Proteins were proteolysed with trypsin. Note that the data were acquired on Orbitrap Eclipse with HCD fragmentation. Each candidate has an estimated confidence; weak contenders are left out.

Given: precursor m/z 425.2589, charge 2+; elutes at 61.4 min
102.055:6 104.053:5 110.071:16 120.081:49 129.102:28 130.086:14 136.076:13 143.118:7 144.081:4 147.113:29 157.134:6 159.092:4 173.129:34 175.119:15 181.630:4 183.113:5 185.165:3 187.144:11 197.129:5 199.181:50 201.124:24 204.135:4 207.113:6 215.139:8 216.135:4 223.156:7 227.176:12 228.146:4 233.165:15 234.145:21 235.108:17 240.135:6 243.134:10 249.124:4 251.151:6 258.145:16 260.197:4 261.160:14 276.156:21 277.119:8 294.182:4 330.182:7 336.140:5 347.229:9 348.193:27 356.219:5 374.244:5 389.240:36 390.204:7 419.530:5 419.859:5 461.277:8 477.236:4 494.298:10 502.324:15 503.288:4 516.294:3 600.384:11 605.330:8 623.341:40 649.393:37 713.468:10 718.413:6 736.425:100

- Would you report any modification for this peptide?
  No reportable modification.

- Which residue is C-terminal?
  That is lysine (K).

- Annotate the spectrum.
  Imm-E	102.06
Imm-F	120.08
y1-H2O	129.10
y1-NH3	130.09
y1	147.11
a2	173.13
b2-H2O	183.11
internal IL-CO	199.18
b2	201.12
internal SF-CO	207.11
internal LE-CO	215.14
internal IL	227.18
internal FI-CO	233.17
internal SF	235.11
internal LE	243.13
y2-H2O	258.15
internal FI	261.16
y2	276.16
b3-H2O	330.18
b3	348.19
internal ILE	356.22
internal FIL	374.24
y3	389.24
b4	461.28
y4	502.32
internal FILE	503.29
y5	649.39
y6-H2O	718.41
y6	736.43

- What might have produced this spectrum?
  ISFILEK
Confidence in the match: near certain
Competing matches: nothing close

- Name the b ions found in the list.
  b2, b3 and b4.

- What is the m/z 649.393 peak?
  The annotation at m/z 649.393 is y5, which stands for the last 5 residues (FILEK), charge 1+.

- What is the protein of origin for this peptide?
  Cell division cycle associated 5 (Cdca5, G3IJ22), residues 81 to 87 (other genes whose proteins hold it: 1).